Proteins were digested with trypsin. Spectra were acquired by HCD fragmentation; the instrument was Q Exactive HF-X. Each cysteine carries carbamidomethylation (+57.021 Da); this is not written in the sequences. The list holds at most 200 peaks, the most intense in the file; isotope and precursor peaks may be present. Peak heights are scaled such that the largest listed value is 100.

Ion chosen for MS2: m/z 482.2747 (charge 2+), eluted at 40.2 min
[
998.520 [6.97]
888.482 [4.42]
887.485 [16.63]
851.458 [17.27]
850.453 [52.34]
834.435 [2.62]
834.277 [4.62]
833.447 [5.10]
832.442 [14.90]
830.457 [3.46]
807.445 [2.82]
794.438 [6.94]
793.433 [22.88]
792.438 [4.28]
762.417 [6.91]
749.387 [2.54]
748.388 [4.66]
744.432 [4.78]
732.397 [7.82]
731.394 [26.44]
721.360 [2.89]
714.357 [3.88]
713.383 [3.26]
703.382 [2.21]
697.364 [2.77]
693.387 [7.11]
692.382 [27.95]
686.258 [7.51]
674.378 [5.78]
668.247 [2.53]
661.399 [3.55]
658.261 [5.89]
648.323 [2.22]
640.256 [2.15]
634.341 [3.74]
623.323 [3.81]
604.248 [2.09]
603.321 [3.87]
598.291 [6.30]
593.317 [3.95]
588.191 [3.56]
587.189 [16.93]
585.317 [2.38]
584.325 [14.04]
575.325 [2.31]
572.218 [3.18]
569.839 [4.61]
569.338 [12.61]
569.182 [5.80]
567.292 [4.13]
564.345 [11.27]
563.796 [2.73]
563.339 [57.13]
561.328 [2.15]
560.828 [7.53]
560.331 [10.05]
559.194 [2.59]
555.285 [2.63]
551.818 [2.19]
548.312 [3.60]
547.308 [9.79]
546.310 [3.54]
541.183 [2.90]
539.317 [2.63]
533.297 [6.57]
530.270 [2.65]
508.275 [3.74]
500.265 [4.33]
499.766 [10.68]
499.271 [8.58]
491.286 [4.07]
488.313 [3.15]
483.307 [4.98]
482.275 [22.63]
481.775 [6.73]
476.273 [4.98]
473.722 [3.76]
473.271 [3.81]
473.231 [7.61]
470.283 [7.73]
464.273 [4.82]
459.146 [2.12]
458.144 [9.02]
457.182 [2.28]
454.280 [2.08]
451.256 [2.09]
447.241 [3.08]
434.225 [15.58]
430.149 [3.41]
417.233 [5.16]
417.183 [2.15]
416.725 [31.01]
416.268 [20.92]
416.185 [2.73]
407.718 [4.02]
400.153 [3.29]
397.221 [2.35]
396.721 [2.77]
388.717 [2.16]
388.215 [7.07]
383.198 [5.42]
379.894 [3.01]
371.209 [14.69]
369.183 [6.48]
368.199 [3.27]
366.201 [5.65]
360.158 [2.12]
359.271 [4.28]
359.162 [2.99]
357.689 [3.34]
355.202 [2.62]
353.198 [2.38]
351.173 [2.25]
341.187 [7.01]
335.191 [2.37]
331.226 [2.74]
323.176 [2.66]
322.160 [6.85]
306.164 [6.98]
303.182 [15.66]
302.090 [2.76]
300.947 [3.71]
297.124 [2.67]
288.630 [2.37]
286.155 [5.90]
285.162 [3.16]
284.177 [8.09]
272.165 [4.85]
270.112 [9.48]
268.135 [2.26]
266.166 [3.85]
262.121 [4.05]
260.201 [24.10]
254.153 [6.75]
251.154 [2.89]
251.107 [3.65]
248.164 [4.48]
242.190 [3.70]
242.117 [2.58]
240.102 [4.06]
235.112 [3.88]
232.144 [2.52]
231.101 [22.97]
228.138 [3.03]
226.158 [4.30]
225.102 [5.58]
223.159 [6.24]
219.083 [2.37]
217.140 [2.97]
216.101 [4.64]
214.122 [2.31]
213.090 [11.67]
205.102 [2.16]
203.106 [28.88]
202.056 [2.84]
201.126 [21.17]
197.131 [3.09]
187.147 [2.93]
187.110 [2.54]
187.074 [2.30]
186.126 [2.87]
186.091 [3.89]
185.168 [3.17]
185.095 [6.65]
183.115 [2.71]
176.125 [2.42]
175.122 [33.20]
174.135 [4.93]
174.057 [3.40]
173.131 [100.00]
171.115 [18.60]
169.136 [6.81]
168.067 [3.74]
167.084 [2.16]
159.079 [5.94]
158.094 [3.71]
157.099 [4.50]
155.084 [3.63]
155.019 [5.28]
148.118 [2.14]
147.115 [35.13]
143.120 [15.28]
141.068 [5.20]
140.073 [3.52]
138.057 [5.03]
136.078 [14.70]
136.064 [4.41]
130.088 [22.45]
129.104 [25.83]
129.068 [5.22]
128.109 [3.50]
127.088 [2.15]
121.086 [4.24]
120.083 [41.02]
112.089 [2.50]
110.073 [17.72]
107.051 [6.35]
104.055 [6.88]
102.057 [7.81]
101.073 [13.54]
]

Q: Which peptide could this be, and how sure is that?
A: LGTEFIQR
Match confidence: 99%

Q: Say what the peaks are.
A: 563.339 y4; 850.453 y7; 120.083 F immonium; 175.122 y1; 416.725 y7-H2O 2+; 692.382 y5; 793.433 y6; 482.275 precursor 2+; 416.268 y3; 171.115 b2; 851.458 y7 iso1; 303.182 y2; 143.120 a2; 832.442 y7-H2O; 101.073 Q immonium; 564.345 y4 iso1; 102.057 E immonium; 693.387 y5 iso1; 388.215 y6-H2O 2+; 794.438 y6 iso1; 254.153 b3-H2O; 286.155 y2-NH3; 674.378 y5-H2O; 383.198 b4-H2O; 833.447 y7-H2O iso1; 272.165 b3; 121.086 F immonium iso1; 473.271 precursor-H2O 2+; 158.094 y1-NH3; 546.310 y4-NH3; 530.270 b5-H2O; 112.089 R-NH3 immonium; 176.125 y1 iso1; 388.717 y6-H2O 2+ iso1
Likely also present: SLTEQGVFNVSHK [z=3] - 147.115 y1; 201.126 b2; 284.177 y2; 371.209 y3; 584.325 y5; 731.394 y6; 887.485 y8